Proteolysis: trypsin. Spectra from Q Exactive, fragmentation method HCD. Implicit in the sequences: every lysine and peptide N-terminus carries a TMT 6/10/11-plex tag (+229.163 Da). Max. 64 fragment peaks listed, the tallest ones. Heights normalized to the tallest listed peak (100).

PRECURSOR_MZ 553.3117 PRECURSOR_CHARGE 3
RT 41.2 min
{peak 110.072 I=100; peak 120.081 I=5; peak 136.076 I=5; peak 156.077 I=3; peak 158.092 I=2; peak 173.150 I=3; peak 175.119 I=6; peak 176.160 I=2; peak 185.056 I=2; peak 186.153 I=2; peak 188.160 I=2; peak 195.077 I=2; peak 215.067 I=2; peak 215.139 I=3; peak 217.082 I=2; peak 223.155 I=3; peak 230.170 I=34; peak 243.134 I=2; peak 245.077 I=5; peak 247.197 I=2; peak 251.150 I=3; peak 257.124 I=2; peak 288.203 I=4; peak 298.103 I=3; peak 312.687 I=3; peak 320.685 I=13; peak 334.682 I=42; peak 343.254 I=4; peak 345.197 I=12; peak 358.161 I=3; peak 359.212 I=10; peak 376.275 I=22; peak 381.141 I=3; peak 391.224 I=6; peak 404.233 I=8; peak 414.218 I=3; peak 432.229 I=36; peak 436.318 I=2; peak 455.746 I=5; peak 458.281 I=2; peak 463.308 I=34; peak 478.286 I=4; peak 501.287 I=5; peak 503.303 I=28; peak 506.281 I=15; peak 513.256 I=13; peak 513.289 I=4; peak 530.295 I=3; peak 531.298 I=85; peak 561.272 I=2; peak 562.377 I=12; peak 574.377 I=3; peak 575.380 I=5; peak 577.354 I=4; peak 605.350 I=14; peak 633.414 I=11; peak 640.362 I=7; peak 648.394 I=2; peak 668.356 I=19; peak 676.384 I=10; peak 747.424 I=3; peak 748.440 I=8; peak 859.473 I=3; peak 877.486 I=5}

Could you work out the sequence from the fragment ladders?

For precursor m/z 553.3117 and charge 3+: neutral mass 1656.913 Da.

The y series is read from the C-terminus and starts from water plus a proton (19.018):
y1 376.275: +357.257 = K(+229.16)
y2 463.308: +87.033 = S
y3 562.377: +99.069 = V
y4 633.414: +71.037 = A
y5 748.440: +115.026 = D
y6 877.486: +129.046 = E
Going from the last y ion to the whole peptide (MH+): 780.43 = a stretch that the mass alone does not identify

b series, N-terminal end first, starting from the mass of a proton (1.007):
b1 345.197: +344.190 = a mass that would fit D, after taking off the terminal +229.16
b2 432.229: +87.032 = S
b3 531.298: +99.069 = V
b4 668.356: +137.058 = H

Across the two ladders, b 668.356 to the complement of y 877.486: 113.09 = L/I

Reading, N- to C-terminus: [344.190]SVHLEDAVSK (unresolved stretches are given as masses). Any L could be I.

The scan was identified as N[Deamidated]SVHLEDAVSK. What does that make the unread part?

[TMT6plex]-N[Deamidated] weighs 344.190, for the gap of 344.190.
Calculated mass 1656.909 Da; observed 1656.913 Da.

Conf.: 99%
Fragment ions: 376.275: y1 +K; 463.308: y2 +S; 562.377: y3 +V; 633.414: y4 +A; 748.440: y5 +D; 877.486: y6 +E; 345.197: b1 +N[Deamidated]; 432.229: b2 +S; 531.298: b3 +V; 668.356: b4 +H; 334.682: b4++; 391.224: b5++ +L; 455.746: b6++ +E; 513.256: b7++ +D; 223.155: y2-H2O++; 859.473: y6-H2O; 414.218: b2-H2O; 513.289: b3-H2O; 404.233: a2; 503.303: a3; 640.362: a4; 215.139: internal LE-CO; 217.082: internal ED-CO; 243.134: internal LE; 245.077: internal ED; 251.150: internal HL; 358.161: internal LED; 110.072: immonium H; 230.170: whole tag